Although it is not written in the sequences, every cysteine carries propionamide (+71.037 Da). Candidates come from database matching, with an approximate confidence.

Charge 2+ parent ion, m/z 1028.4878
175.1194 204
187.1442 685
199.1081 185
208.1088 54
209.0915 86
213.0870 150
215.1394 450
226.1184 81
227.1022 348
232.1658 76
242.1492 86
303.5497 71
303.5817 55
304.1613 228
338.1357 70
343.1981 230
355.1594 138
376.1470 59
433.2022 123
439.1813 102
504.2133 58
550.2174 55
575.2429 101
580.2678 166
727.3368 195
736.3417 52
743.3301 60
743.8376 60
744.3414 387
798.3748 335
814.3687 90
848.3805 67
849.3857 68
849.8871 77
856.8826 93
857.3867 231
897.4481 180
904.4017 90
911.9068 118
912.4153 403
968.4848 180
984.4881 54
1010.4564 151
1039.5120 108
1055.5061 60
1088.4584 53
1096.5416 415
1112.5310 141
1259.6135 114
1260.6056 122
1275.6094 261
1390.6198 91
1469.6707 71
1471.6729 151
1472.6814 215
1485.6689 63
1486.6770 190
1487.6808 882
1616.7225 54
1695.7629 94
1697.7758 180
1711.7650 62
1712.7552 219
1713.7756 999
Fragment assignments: 175.1194 (y1) | 187.1442 (a2) | 199.1081 (PE-CO internal) | 209.0915 (PE-H2O internal) | 215.1394 (b2) | 226.1184 (QP internal) | 227.1022 (PE internal) | 242.1492 (LQ internal) | 304.1613 (y2) | 343.1981 (b3) | 355.1594 (QPE internal) | 433.2022 (y3) | 580.2678 (y4) | 727.3368 (y5) | 744.3414 (y13++) | 798.3748 (y6) | 848.3805 (y15-H2O++) | 857.3867 (y15++) | 897.4481 (y7) | 912.4153 (y16-H2O++) | 968.4848 (y8) | 1039.5120 (y9) | 1096.5416 (y10) | 1259.6135 (y11) | 1469.6707 (y13-H2O) | 1487.6808 (y13) | 1616.7225 (y14) | 1695.7629 (y15-H2O) | 1713.7756 (y15)
ID: TLQPEP[+15.9949]DYGAAVAFFEER
Probability: 0.35
Next best: none

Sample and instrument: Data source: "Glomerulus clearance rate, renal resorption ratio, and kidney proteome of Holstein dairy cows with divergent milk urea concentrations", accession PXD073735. Species: Bos taurus. Sample details: strain: German Holstein; material: kidney cortex and medulla; medium: total mixed ration, 15% crude protein. Proteolysis was carried out with trypsin. Data acquired on Q Exactive HF.